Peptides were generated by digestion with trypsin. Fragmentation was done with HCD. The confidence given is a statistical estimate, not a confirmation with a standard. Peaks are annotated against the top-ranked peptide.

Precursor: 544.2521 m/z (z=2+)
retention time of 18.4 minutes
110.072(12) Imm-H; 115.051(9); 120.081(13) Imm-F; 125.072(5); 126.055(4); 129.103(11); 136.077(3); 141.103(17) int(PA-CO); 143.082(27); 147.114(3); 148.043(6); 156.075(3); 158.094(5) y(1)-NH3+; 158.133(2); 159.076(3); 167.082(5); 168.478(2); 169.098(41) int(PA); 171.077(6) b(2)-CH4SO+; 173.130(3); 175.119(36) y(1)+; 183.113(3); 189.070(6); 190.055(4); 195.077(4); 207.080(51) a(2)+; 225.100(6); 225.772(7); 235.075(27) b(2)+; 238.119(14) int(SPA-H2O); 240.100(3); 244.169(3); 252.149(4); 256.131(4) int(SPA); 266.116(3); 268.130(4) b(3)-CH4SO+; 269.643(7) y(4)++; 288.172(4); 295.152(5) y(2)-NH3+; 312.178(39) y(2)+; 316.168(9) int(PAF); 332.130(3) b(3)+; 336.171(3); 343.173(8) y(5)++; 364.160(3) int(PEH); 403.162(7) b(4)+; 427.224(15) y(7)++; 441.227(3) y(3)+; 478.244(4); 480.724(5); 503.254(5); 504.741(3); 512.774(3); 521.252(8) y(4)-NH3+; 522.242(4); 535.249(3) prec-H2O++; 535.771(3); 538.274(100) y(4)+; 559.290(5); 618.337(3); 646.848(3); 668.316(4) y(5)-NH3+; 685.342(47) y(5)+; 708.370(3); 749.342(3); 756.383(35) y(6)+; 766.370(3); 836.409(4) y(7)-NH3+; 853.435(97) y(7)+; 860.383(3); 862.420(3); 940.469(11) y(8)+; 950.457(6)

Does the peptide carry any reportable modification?
Yes. Modification list: oxidation on M1.

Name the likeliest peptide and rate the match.
* M(+15.99)SPAFPEHR, 99%

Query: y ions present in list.
y1, y2, y3, y4, y5, y6, y7 and y8.